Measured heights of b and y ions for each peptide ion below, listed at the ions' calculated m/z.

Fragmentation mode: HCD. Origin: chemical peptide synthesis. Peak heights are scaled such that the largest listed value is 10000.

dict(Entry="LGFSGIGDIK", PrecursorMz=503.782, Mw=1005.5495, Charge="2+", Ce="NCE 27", peaks=[(147.1128, 1852, "y1"), (171.1128, 4202, "b2"), (260.1969, 3037, "y2"), (318.1812, 1829, "b3"), (375.2238, 260, "y3"), (405.2133, 1357, "b4"), (418.7292, 4470, "y8²⁺"), (432.2453, 2238, "y4"), (447.2400, 416, "y9²⁺"), (462.2347, 845, "b5"), (545.3293, 782, "y5"), (575.3188, 826, "b6"), (602.3508, 5859, "y6"), (632.3402, 598, "b7"), (689.3828, 10000, "y7"), (747.3672, 1192, "b8"), (836.4512, 4463, "y8"), (893.4727, 9082, "y9")])

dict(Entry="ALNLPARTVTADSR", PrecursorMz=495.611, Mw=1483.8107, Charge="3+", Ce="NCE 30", peaks=[(175.1190, 420, "y1"), (185.1284, 1527, "b2"), (262.1510, 4663, "y2"), (299.1714, 1888, "b3"), (488.7621, 194, "y9²⁺"), (537.2885, 9517, "y10²⁺"), (549.2627, 1002, "y5"), (593.8306, 2018, "y11²⁺"), (650.8521, 10000, "y12²⁺"), (707.3940, 510, "y13²⁺"), (749.3788, 135, "y7")])

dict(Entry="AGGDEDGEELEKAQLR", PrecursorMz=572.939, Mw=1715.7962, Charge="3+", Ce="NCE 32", peaks=[(129.0659, 3486, "b2"), (175.1190, 1185, "y1"), (186.0873, 1436, "b3"), (288.2030, 740, "y2"), (301.1143, 1060, "b4"), (308.2005, 417, "y5²⁺"), (372.7218, 326, "y6²⁺"), (416.2616, 1136, "y3"), (429.2638, 715, "y7²⁺"), (430.1569, 249, "b5"), (487.2987, 2639, "y4"), (493.7851, 1674, "y8²⁺"), (558.3064, 736, "y9²⁺"), (586.8171, 7661, "y10²⁺"), (615.3937, 2247, "y5"), (644.3306, 10000, "y11²⁺"), (708.8519, 6343, "y12²⁺"), (744.4363, 2423, "y6"), (766.3654, 3364, "y13²⁺"), (794.8761, 6533, "y14²⁺"), (823.3868, 8848, "y15²⁺"), (857.5203, 1465, "y7"), (986.5629, 1242, "y8"), (1102.4171, 109, "b11"), (1115.6055, 320, "y9"), (1172.6270, 549, "y10"), (1230.5121, 126, "b12"), (1287.6539, 471, "y11")])

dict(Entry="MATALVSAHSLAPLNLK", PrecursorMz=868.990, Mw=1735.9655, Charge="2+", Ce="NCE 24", peaks=[(147.1128, 776, "y1"), (203.0849, 265, "b2"), (260.1969, 1370, "y2"), (304.1326, 712, "b3"), (374.2398, 1454, "y3"), (375.1697, 1743, "b4"), (487.3239, 274, "y4"), (488.2537, 3245, "b5"), (496.7980, 210, "y9²⁺"), (575.8326, 903, "y11²⁺"), (577.3054, 198, "b12²⁺"), (584.3766, 9775, "y5"), (587.3221, 2194, "b6"), (625.3668, 1487, "y12²⁺"), (625.8317, 147, "b13²⁺"), (655.4138, 2952, "y6"), (674.3542, 814, "b7"), (681.9088, 1472, "y13²⁺"), (717.4274, 1562, "y14²⁺"), (739.3952, 519, "b15²⁺"), (745.3913, 604, "b8"), (767.9512, 2507, "y15²⁺"), (768.4978, 1309, "y7"), (795.9373, 1614, "b16²⁺"), (803.4698, 873, "y16²⁺"), (855.5298, 3633, "y8"), (882.4502, 2622, "b9"), (969.4822, 1403, "b10"), (992.5887, 5386, "y9"), (1063.6259, 2505, "y10"), (1082.5663, 2830, "b11"), (1150.6578, 10000, "y11"), (1153.6034, 9199, "b12"), (1249.7263, 4529, "y12"), (1362.8103, 1387, "y13"), (1363.7402, 1065, "b14"), (1433.8475, 389, "y14"), (1477.7832, 1022, "b15"), (1534.8951, 174, "y15"), (1590.8672, 811, "b16")])

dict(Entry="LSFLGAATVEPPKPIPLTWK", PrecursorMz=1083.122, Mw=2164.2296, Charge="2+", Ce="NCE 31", peaks=[(147.1128, 1050, "y1"), (333.1921, 1538, "y2"), (348.1918, 1611, "b3"), (434.2398, 980, "y3"), (644.3766, 3994, "y5"), (854.5134, 1909, "y7"), (1176.7140, 10000, "y10"), (1305.7566, 2053, "y11"), (1404.8250, 1545, "y12"), (1505.8727, 1415, "y13"), (1521.8676, 1050, "b15"), (1576.9098, 1711, "y14")])

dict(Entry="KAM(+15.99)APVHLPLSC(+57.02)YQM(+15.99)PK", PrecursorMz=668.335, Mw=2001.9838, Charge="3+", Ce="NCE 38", peaks=[(147.1128, 974, "y1"), (200.1394, 286, "b2"), (244.1656, 2517, "y2"), (258.1360, 158, "b5²⁺"), (347.1747, 412, "b3"), (376.1996, 3079, "b7²⁺"), (391.2010, 1116, "y3"), (418.2119, 1149, "b4"), (432.7416, 327, "b8²⁺"), (481.2680, 220, "b9²⁺"), (515.2646, 323, "b5"), (519.2595, 371, "y4"), (537.8101, 127, "b10²⁺"), (570.2648, 257, "y9²⁺"), (614.3331, 10000, "b6"), (661.3414, 186, "b12²⁺"), (682.3229, 364, "y5"), (751.3920, 1447, "b7"), (842.3535, 300, "y6"), (864.4760, 635, "b8"), (929.3856, 1444, "y7"), (1042.4696, 511, "y8"), (1139.5223, 1007, "y9")])